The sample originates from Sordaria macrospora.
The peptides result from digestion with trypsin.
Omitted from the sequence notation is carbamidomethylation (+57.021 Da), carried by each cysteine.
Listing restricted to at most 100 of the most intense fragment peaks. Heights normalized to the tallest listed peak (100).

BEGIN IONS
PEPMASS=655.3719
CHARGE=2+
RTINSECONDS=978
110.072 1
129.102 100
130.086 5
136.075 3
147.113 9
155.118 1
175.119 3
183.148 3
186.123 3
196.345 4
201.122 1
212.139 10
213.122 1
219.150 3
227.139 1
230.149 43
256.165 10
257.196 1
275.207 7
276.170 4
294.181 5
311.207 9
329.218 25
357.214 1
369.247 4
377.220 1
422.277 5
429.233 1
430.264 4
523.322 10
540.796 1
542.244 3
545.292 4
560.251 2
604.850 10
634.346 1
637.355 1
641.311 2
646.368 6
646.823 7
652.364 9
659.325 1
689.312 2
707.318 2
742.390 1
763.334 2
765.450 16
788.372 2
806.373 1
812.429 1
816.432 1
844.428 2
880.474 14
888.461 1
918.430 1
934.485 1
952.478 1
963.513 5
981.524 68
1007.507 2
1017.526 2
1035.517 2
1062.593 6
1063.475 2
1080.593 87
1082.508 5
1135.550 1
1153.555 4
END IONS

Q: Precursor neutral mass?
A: With 1.00728 as the proton mass, (m/z − 1.00728) × 2 = 1308.729 Da.

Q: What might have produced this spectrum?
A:
#1 TKVTDIETFKK, 99%

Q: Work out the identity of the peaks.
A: y1-H2O at 129.102, y9 at 1080.593, y8 at 981.524, b2 at 230.149, b3 at 329.218, y6 at 765.450, y7 at 880.474, y4 at 523.322, b2-H2O at 212.139, y10^2 at 604.850, y1 at 147.113, b3-H2O at 311.207, y5 at 652.364, y2 at 275.207, prec-H2O^2 at 646.368, y3 at 422.277, y1-NH3 at 130.086, y8-H2O at 963.513, internal-FK at 276.170, b5 at 545.292, b4 at 430.264, b9-H2O at 1017.526, y9^2 at 540.796, internal-TFK at 377.220, b8 at 888.461, b2-NH3 at 213.122, y2-H2O at 257.196, internal-VTDI at 429.233, internal-VT at 201.122
Looks chimeric with: RAPGGEYLYQR, 2+, precursor 655.33. Ions: y1 at 175.119, y5 at 742.390, b8 at 844.428, b10 at 1135.550, y10 at 1153.555